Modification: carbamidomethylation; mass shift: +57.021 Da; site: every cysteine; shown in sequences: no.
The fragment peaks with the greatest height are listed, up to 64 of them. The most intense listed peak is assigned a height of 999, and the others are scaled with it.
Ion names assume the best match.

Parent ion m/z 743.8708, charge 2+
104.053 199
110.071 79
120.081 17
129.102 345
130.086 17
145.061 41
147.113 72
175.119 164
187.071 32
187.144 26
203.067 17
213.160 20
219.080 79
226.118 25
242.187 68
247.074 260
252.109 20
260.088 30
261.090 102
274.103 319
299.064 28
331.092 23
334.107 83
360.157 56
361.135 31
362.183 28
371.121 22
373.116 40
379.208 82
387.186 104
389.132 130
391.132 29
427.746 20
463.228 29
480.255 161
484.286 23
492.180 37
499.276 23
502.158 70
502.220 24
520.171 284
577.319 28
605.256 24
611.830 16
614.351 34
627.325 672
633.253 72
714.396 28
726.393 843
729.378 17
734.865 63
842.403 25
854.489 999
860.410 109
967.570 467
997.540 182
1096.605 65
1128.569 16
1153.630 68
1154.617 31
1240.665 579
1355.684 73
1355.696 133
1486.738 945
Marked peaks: y1 = 175.12; y3 = 379.21; y4 = 480.26; y5 = 627.33; y6 = 726.39; y7 = 854.49; y7++ = 427.75; y8 = 967.57; y8++ = 484.29; y9 = 1096.61; y10 = 1153.63; y10++ = 577.32; y11 = 1240.67; y12 = 1355.70; b2 = 247.07; b3 = 334.11; b4 = 391.13; b5 = 520.17; b6 = 633.25; b8 = 860.41; y3-NH3 = 362.18; y4-NH3 = 463.23; y11-H2O++ = 611.83; b4-H2O = 373.12; b5-H2O = 502.16; b8-H2O = 842.40; a2 = 219.08; a6 = 605.26; p-H2O++ = 734.87; p = 1486.74; internal-SG = 145.06; internal-GE = 187.07; internal-DS = 203.07; internal-IK = 242.19; internal-DSG = 260.09; internal-SGE = 274.10; internal-SGEI = 387.19; internal-DSGE = 389.13; Imm-M = 104.05; Imm-F = 120.08
Matches:
#1 MDSGEIKVFTGFR (prob. 0.99)
Mass error: -1.0 ppm | Bonds covered: 11 of 12 | From protein: Glutamate dehydrogenase (gdhA, A0A060HPJ2) | Organism: Nitrososphaera viennensis | Neutral mass: 1485.727 Da | Residues the ladder does not order: G11-F12

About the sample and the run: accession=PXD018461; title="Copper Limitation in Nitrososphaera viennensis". Origin (species): Nitrososphaera viennensis EN76. Experimental condition: strain: EN76; material: cells; treatment: copper limitation (TETA chelator); time: 13 days; extract: TRIzol protein extract. The proteins underwent trypsin digestion. The data come from Q Exactive Plus. Charge deconvolution was applied to those fragments whose charge was readable.